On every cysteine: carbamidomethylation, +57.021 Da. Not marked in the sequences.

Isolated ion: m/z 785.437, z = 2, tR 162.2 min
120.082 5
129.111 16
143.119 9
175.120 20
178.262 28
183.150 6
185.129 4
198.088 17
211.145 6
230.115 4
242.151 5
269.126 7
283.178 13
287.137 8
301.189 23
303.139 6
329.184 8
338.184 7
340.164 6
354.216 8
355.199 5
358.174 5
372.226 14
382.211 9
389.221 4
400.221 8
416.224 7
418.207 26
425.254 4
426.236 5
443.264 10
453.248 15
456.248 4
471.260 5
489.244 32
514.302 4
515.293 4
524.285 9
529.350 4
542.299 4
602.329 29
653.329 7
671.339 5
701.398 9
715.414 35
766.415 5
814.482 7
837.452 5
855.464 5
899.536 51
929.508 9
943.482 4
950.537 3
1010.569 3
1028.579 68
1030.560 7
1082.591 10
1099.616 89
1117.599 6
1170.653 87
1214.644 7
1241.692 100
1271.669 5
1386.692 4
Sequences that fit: {"GTGIAAAELALLAGADR": "99%"}
Modified residues: none | Monoisotopic mass: 1568.8522 Da | Bonds covered: 10 of 16 | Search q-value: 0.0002 | Observed mass: 1568.859 Da | Order taken from the database: G1-I4, L9-A10, G14-D16
Annotated peaks: 175.120 [y1], 185.129 [int. IA], 198.088 [b3-18], 242.151 [int. GIA], 301.189 [a4], 329.184 [b4], 372.226 [a5], 382.211 [b5-18], 400.221 [b5], 418.207 [y4], 443.264 [a6], 453.248 [b6-18], 471.260 [b6], 489.244 [y5], 514.302 [a7], 524.285 [b7-18], 542.299 [b7], 602.329 [y6], 653.329 [b8-18], 671.339 [b8], 715.414 [y7], 766.415 [b9-18], 837.452 [b10-18], 855.464 [b10], 899.536 [y9], 950.537 [b11-18], 1010.569 [y10-18], 1028.579 [y10], 1082.591 [y11-17], 1099.616 [y11], 1170.653 [y12], 1241.692 [y13]

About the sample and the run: Material from Rhizobium etli CFN 42 was analysed. The proteins underwent trypsin digestion. Mass spectrometer: LTQ. Fragmentation method: HCD.